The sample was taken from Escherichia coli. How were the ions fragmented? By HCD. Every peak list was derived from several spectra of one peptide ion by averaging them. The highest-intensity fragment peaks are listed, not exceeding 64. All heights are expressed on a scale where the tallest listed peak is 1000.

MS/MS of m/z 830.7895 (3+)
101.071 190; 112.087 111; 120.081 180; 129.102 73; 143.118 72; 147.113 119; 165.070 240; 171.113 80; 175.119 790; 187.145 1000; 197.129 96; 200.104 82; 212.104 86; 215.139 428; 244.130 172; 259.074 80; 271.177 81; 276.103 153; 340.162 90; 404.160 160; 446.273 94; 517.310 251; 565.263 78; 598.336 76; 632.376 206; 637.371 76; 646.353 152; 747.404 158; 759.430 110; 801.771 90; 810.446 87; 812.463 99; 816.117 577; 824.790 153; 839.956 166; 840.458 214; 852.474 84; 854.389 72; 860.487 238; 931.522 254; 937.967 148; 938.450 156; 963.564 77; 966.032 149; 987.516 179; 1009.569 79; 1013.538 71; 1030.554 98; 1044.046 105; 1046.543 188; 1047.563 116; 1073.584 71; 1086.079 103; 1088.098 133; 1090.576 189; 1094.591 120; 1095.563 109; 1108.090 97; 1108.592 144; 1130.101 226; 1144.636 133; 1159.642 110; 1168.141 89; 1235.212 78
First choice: TLAQELRPVISAVTETIEAGTLR with a sodium ion in place of a proton (+21.982 Da) (unlocalised) (confidence 0.99)
Source protein: Transcriptional repressor PifC (pifC, P10030)
Organism: Escherichia coli
Peak labels: 175.119 (y1), 446.273 (y4), 517.310 (y5), 646.353 (y6), 759.430 (y7), 860.487 (y8), 1090.576 (y10), 963.564 (y18^2), 215.139 (b2), 565.263 (b5), 271.177 (y2-NH3), 1094.591 (y20-NH3^2), 1130.101 (y21-NH3^2), 197.129 (b2-H2O), 1013.538 (b9-NH3), 187.145 (a2), 824.790 (p-H2O^3), 143.118 (int. AV-CO), 171.113 (int. AV), 200.104 (int. AQ), 101.071 (immonium Q), 112.087 (immonium R-NH3)